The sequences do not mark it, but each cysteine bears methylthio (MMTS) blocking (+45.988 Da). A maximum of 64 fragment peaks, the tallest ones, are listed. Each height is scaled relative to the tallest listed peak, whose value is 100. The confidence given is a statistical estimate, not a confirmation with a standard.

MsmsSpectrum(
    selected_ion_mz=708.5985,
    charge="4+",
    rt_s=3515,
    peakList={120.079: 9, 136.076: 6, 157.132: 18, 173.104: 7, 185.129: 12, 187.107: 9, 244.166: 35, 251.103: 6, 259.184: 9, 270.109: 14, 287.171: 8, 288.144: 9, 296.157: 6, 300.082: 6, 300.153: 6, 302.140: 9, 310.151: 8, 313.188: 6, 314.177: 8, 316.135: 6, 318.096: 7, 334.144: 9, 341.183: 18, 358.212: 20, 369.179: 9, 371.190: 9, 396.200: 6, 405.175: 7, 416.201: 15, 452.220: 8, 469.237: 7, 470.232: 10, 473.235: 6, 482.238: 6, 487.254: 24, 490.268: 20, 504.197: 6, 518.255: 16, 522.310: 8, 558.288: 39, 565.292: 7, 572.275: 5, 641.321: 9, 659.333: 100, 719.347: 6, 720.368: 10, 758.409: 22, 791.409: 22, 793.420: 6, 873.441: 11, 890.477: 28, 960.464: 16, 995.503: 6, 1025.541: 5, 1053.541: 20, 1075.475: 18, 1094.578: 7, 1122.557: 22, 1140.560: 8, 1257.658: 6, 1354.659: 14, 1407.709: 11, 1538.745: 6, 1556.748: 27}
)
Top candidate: ALEGFPGDVITHAVYSVDSDVTAENPK [0.99]
Modified residues: none
Calculated monoisotopic mass: 2830.3661 Da
Bond coverage: 14 of 26
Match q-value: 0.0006
Measured neutral mass: 2830.365 Da
Stretches of unproven order: A1-L2, P6-V14, Y15-V17, P26-K27
What each peak is:
120.079 → imm F
136.076 → imm Y
157.132 → a2
185.129 → b2
187.107 → internal-SV
244.166 → y2
251.103 → internal-YS
270.109 → internal-PGD
296.157 → b3-H2O
300.082 → internal-DSD-H2O
300.153 → internal-LEG
310.151 → internal-THA
314.177 → b3
318.096 → internal-DSD
341.183 → y3-NH3
358.212 → y3
369.179 → internal-PGDV
371.190 → b4
469.237 → y4-H2O
470.232 → y4-NH3
487.254 → y4
490.268 → a5
518.255 → b5
558.288 → y5
641.321 → y6-H2O
659.333 → y6
758.409 → y7
873.441 → y8
960.464 → y9
1075.475 → y10
1407.709 → b14

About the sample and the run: Proteolysis was carried out with trypsin. Spectra were acquired on TripleTOF 5600.